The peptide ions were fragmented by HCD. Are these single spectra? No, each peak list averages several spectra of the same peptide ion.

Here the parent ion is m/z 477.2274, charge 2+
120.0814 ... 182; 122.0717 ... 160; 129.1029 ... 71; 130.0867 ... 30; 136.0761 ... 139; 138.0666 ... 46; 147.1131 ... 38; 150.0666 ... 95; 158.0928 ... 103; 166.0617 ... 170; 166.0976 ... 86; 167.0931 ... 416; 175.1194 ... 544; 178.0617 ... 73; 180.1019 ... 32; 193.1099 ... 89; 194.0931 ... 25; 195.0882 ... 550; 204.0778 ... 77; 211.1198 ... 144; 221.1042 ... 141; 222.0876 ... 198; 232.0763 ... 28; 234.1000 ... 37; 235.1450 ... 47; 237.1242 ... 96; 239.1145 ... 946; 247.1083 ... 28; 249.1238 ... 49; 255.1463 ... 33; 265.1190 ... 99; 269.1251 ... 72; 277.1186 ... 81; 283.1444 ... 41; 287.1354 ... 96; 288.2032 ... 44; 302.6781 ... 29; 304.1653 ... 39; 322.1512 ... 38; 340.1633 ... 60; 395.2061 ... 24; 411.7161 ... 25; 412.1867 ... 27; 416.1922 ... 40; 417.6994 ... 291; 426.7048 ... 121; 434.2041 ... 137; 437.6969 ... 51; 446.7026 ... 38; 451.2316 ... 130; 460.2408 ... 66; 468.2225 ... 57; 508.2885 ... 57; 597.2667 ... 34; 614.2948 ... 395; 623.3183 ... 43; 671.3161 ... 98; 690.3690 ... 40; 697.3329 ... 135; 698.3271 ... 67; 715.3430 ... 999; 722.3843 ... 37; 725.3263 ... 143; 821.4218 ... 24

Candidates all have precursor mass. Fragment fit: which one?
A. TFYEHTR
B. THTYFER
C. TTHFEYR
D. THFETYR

Answer: B (THTYFER). Ion types: b and y; matched: 4 for A, 8 for B, 4 for C and 4 for D.

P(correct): 99%
Fragment ions: y1 (175.1194); y2 (304.1653); y3 (451.2316); y4 (614.2948); y5 (715.3430); y6^2 (426.7048); b2 (239.1145); b3 (340.1633); y1-17 (158.0928); y2-17 (287.1354); y3-17 (434.2041); y4-17 (597.2667); y5-18 (697.3329); y6-18^2 (417.6994); b2-18 (221.1042); b3-18 (322.1512); a2 (211.1198); prec-18^2 (468.2225); int(TY-28) (237.1242); int(TY-18) (247.1083); int(FE-28) (249.1238); int(TY) (265.1190); int(FE) (277.1186); int(TYF) (412.1867); immonium F (120.0814); immonium Y (136.0761); y5-18 13C (698.3271)